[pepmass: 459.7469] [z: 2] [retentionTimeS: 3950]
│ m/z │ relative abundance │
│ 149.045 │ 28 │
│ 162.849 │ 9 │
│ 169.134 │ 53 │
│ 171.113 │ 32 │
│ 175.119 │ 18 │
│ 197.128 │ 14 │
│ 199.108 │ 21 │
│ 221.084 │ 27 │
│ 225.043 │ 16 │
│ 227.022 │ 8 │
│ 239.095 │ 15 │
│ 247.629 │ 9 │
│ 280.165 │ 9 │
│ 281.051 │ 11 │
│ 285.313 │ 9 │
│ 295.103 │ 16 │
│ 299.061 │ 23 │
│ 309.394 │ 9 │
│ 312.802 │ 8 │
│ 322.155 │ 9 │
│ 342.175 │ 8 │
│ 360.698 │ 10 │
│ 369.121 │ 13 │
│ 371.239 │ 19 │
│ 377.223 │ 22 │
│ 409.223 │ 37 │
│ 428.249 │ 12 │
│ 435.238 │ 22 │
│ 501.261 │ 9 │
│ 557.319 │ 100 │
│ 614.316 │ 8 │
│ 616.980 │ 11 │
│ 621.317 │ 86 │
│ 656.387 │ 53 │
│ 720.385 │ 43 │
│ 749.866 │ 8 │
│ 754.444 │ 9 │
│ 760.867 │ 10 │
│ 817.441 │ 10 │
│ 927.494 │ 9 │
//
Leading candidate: TPVWLM(+15.99)R, 0.99
Modifications: oxidation on M6 | Calculated mass: 917.4793 Da | Precursor mass error: -0.1 ppm | Intensity explained: 58% | Bonds covered: 6 of 6 | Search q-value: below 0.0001 | Protein's organism: Chlamydomonas reinhardtii
Annotated peaks: 171.11 a2; 175.12 y1; 199.11 b2; 280.17 b3-H2O; 322.16 y2; 360.70 y5++; 371.24 y3-CH4SO; 377.22 y6-CH4SO++; 409.22 y6++; 435.24 y3; 557.32 y4-CH4SO; 621.32 y4; 656.39 y5-CH4SO; 720.39 y5; 817.44 y6

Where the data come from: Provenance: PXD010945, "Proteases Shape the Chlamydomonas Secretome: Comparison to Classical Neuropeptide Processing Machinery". Sample origin: Chlamydomonas reinhardtii. Sample details: material: soluble secretome of mating gametes; extract: SDS-PAGE gel slice, tryptic digest. Protein digestion was performed with trypsin. The spectra were recorded on Orbitrap Fusion.